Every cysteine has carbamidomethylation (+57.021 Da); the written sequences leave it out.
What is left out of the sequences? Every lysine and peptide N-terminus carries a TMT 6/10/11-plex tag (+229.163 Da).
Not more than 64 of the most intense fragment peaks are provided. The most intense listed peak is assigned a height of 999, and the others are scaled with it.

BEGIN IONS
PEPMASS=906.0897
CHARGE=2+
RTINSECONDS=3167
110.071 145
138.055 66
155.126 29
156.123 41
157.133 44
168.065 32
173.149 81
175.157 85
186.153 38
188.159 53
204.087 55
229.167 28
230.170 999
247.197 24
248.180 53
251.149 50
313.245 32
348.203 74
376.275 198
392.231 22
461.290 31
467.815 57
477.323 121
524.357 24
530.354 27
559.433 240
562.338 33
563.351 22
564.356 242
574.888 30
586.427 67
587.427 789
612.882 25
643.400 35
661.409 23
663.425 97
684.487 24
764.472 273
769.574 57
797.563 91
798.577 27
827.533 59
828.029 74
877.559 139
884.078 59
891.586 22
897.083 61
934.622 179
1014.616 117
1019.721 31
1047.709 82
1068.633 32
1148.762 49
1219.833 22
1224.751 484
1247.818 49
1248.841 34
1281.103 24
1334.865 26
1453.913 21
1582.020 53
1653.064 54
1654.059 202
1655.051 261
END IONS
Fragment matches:
mz,ion
376.275,y1+
477.323,y2+
564.356,y3+
663.425,y4+
764.472,y5+
877.559,y6+
1014.616,y7+
1224.751,y9+
612.882,y9++
587.427,b1+
684.487,b2+
797.563,b3+
934.622,b4+
1047.709,b5+
524.357,b5++
1148.762,b6+
574.888,b6++
1247.818,b7+
1334.865,b8+
559.433,a1+
769.574,a3+
1219.833,a7+
897.083,p-H2O++
251.149,LH internal
348.203,PLH internal
461.290,PLHI internal
562.338,PLHIT internal
110.071,H immonium
230.170,whole tag
Peptide call: KPLHITVSTK (0.99)
Modified residues: only the fixed ones
Calculated mass: 1810.1649 Da
Error: -0.0 ppm
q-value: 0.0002
Source protein: Complement C3 (C3, A0A8C0NYP3)
Location: 466-475
Residues the ladder does not order: none

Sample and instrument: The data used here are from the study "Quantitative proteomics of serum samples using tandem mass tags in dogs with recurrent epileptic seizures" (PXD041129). Organism: Canis lupus. The sample: material: serum. The digesting enzyme was trypsin. For these measurements the instrument was Q Exactive.